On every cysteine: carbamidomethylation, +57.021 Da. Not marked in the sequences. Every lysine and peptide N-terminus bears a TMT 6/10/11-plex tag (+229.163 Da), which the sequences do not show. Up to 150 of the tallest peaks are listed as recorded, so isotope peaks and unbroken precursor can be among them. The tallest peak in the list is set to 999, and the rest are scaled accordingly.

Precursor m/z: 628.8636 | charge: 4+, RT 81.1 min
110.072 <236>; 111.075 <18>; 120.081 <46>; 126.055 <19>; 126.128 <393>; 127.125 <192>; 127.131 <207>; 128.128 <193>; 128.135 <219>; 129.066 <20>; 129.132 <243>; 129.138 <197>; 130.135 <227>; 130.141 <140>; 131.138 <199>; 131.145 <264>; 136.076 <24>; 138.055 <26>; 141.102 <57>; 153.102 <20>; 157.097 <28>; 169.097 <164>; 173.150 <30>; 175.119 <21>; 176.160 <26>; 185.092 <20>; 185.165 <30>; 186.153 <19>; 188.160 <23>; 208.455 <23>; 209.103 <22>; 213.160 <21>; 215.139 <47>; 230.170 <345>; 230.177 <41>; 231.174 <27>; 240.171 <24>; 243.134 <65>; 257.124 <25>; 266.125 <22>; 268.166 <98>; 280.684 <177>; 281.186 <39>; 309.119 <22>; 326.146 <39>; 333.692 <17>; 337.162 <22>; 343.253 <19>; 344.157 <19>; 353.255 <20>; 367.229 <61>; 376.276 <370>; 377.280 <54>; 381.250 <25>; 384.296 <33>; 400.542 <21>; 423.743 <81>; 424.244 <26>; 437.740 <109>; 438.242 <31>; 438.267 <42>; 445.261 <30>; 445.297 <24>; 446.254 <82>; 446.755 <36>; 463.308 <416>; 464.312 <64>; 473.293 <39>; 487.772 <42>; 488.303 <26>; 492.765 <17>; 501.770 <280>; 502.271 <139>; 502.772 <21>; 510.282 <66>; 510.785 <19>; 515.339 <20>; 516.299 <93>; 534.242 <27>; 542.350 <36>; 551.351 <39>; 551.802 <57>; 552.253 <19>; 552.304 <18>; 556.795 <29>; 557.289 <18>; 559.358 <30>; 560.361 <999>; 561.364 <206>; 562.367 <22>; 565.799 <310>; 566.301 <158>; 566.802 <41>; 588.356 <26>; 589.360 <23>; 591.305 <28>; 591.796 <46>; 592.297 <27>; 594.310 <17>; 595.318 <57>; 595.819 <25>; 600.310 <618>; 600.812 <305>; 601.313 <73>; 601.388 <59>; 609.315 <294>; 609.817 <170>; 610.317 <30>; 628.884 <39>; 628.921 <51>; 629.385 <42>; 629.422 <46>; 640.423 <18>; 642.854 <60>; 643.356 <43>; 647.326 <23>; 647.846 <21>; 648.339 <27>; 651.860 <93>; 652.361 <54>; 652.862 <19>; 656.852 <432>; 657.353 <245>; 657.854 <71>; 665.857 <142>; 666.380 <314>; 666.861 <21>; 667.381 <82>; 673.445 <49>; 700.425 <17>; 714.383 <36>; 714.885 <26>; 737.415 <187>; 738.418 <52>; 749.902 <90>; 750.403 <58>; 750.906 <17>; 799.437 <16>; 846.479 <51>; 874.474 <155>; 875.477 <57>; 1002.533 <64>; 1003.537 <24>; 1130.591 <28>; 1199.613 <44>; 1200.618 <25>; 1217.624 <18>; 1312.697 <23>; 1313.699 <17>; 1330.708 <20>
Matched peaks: y1 at 376.276 | y2 at 463.308 | y3 at 560.361 | y3++ at 280.684 | y4 at 673.445 | b1 at 367.229 | b2 at 438.267 | b3 at 551.351 | b4 at 666.380 | b4++ at 333.692 | b5 at 737.415 | b6 at 874.474 | b6++ at 437.740 | b7 at 1002.533 | b7++ at 501.770 | b8 at 1130.591 | b8++ at 565.799 | b9 at 1217.624 | b9++ at 609.315 | b10 at 1330.708 | b10++ at 665.857 | b11++ at 714.383 | b12++ at 749.902 | b13++ at 799.437 | y2-H2O at 445.297 | y3-H2O at 542.350 | b7-H2O++ at 492.765 | b8-H2O++ at 556.795 | b8-NH3++ at 557.289 | b9-H2O at 1199.613 | b9-H2O++ at 600.310 | b10-H2O at 1312.697 | b10-H2O++ at 656.852 | a6 at 846.479 | internal PA-CO at 141.102 | internal PS-CO at 157.097 | internal PA at 169.097 | internal PS at 185.092 | internal VL-CO at 185.165 | internal AH at 209.103 | internal VL at 213.160 | internal LE-CO at 215.139 | internal LE at 243.134 | internal QQ at 257.124 | internal HQ at 266.125 | internal PAV at 268.166 | internal QQS-H2O at 326.146 | internal AHQ at 337.162 | internal QQS at 344.157 | internal IPAV at 381.250 | imm. H at 110.072 | tag ion at 230.170 | reporter ion at 126.128 | reporter ion at 127.125 | reporter ion at 127.131 | reporter ion at 128.128 | reporter ion at 128.135 | reporter ion at 129.132 | reporter ion at 129.138 | reporter ion at 130.135 | reporter ion at 130.141 | reporter ion at 131.138 | reporter ion at 131.145 | imm. H M+1 at 111.075 | tag ion M+1 at 231.174 | y3++ M+1 at 281.186 | y1 M+1 at 377.280 | b6++ M+1 at 438.242 | y2 M+1 at 464.312 | b7++ M+1 at 502.271 | b7++ M+2 at 502.772 | y3 M+1 at 561.364 | y3 M+2 at 562.367 | b8++ M+1 at 566.301 | b8++ M+2 at 566.802 | b9-H2O++ M+1 at 600.812 | b9-H2O++ M+2 at 601.313 | b9++ M+1 at 609.817 | b9++ M+2 at 610.317 | b10-H2O++ M+1 at 657.353 | b10-H2O++ M+2 at 657.854 | b4 M+1 at 667.381 | b11++ M+1 at 714.885 | b5 M+1 at 738.418 | b12++ M+1 at 750.403 | b12++ M+2 at 750.906 | b6 M+1 at 875.477 | b7 M+1 at 1003.537 | b9-H2O M+1 at 1200.618 | b10-H2O M+1 at 1313.699
Putative peptide: HALDAHQQSIPAVLEIPSK (prob. 99%)
Mods: only the fixed ones; Theoretical neutral mass: 2511.4215 Da; Cleavages seen: 17 of 18; Protein match: V-type proton ATPase subunit F (ATP6V1F, Q16864); Residues: 76-94; Observed mass: 2511.425 Da; Order taken from the database: L14-E15

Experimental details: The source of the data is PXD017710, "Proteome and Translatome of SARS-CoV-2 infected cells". Organism of origin: Homo sapiens. The sample: run type: fraction series; material: cells; fraction: 7. Peptides were produced with trypsin as the protease. The instrument was Q Exactive HF, and the fragmentation method was HCD.